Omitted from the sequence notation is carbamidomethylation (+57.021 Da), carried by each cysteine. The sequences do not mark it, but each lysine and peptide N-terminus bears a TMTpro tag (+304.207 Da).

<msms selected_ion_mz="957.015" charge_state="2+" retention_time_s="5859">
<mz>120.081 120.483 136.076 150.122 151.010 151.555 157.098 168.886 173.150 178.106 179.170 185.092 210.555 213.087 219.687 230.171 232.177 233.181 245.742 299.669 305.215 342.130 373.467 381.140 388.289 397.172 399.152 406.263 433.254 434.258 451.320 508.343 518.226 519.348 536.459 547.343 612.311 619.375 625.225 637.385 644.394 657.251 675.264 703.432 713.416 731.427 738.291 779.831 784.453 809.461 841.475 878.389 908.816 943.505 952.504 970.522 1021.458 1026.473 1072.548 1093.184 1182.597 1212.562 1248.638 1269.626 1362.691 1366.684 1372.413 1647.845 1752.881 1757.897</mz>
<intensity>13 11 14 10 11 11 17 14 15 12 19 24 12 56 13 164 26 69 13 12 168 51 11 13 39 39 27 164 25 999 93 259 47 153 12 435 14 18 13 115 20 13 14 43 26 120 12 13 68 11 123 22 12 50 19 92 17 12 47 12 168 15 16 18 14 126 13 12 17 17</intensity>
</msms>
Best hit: ELPSPDEGFEGK
Match probability: 99%
Mods: only the fixed ones
Elemental formula: C73[13C]14H135N15[15N]4O28
Intensity explained: 81%
Cleavages seen: 10 of 11
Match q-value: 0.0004
Source protein: Glutamate carboxypeptidase 2 (Folh1, P70627)
Location: 482-493
Organism: Rattus norvegicus
Neutral mass: 1912.015 Da
Identified fragments: immonium F 120.08; internal PS-CO 157.10; internal PS 185.09; internal PD 213.09; intact tag 305.22; internal PDE 342.13; internal PSPD 397.17; internal PDEG 399.15; a1 406.26; b1 434.26; y1 451.32; y2 508.34; a2 519.35; b2 547.34; y3-H2O 619.38; y3 637.39; b3 644.39; internal PDEGFE 675.26; a4 703.43; b4-H2O 713.42; b4 731.43; y4 784.45; y5 841.48; b6 943.51; y6-H2O 952.50; y6 970.52; b7 1072.55; y8 1182.60; y9 1269.63; y10 1366.68

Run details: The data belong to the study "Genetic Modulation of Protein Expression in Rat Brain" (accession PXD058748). The analysed material came from Rattus norvegicus. Experimental condition: material: whole brain. Protein cleavage by trypsin. For these measurements the instrument was Orbitrap Fusion and fragmentation was done by HCD.